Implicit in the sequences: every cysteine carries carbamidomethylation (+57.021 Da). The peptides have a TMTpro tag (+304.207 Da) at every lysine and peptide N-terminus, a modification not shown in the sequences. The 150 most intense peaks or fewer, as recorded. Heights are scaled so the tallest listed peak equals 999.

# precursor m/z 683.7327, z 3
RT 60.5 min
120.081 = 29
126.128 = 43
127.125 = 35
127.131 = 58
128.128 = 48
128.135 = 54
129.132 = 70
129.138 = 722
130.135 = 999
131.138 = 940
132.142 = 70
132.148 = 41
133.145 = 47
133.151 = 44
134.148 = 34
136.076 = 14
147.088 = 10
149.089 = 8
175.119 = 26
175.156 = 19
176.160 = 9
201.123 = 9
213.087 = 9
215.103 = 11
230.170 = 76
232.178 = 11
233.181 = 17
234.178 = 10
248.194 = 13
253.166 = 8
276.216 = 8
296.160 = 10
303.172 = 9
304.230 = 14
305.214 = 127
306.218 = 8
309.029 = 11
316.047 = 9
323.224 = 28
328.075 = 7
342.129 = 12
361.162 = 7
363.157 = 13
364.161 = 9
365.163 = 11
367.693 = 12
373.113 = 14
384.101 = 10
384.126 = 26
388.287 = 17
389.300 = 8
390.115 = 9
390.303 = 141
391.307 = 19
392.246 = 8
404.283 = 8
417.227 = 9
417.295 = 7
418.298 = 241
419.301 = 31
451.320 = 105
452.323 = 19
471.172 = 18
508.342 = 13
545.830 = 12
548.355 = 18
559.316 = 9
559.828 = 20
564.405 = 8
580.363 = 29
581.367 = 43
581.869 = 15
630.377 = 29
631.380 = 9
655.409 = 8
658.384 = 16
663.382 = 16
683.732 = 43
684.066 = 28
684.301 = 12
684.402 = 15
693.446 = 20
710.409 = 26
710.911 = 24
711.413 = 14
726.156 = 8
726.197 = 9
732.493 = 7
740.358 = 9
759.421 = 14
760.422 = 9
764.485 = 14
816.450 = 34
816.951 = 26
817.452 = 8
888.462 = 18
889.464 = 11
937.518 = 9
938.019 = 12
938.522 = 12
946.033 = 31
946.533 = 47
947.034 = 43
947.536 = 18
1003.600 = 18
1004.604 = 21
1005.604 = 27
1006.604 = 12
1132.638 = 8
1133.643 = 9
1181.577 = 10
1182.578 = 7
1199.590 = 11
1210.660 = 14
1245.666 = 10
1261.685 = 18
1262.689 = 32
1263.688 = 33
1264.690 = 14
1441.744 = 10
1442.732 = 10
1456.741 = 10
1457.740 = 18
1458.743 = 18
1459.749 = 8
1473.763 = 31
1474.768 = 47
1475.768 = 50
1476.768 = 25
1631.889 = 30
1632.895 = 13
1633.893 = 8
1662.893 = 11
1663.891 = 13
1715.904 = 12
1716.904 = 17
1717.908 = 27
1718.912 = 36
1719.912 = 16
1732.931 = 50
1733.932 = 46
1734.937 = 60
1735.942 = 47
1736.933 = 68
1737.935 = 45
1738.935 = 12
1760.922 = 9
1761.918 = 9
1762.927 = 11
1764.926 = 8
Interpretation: IPDEELRQALEK 0.99
Formula: C78[13C]14H155N19[15N]4O28
Precursor mass error: -0.0 ppm
Intensity explained: 71%
Precursor neutral mass: 2048.176 Da
Order taken from the database: P2-D3, L6-Q8
Ion assignments: tag reporter at 126.128; tag reporter at 127.125; tag reporter at 127.131; tag reporter at 128.128; tag reporter at 128.135; tag reporter at 129.132; tag reporter at 129.138; tag reporter at 130.135; tag reporter at 131.138; tag reporter at 132.142; tag reporter at 132.148; tag reporter at 133.145; tag reporter at 133.151; tag reporter at 134.148; whole tag at 305.214; whole tag 13C at 306.218; int PDE at 342.129; a1 at 390.303; a1 13C at 391.307; b1 at 418.298; b1 13C at 419.301; y1 at 451.320; y1 13C at 452.323; int PDEE at 471.172; y2 at 580.363; y7(2+) at 581.367; y7(2+) 13C at 581.869; b3 at 630.377; b3 13C at 631.380; precursor(3+) at 683.732; precursor(3+) 13C at 684.066; precursor(3+) 13C2 at 684.402; y3 at 693.446; y9(2+) at 710.409; y9(2+) 13C at 710.911; y9(2+) 13C2 at 711.413; int PDEELR at 740.358; b4 at 759.421; b4 13C at 760.422; y4 at 764.485; y11(2+) at 816.450; y11(2+) 13C at 816.951; y11(2+) 13C2 at 817.452; b5 at 888.462; b5 13C at 889.464; y11 at 1631.889; y11 13C at 1632.895; y11 13C2 at 1633.893

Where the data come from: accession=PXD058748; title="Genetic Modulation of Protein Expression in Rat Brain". Species: Rattus norvegicus. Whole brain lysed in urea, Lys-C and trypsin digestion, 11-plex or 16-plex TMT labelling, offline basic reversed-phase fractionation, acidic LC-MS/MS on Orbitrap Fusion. Experimental condition: material: whole brain. The proteins were cleaved with trypsin. Acquisition details: instrument Orbitrap Fusion, fragmentation HCD.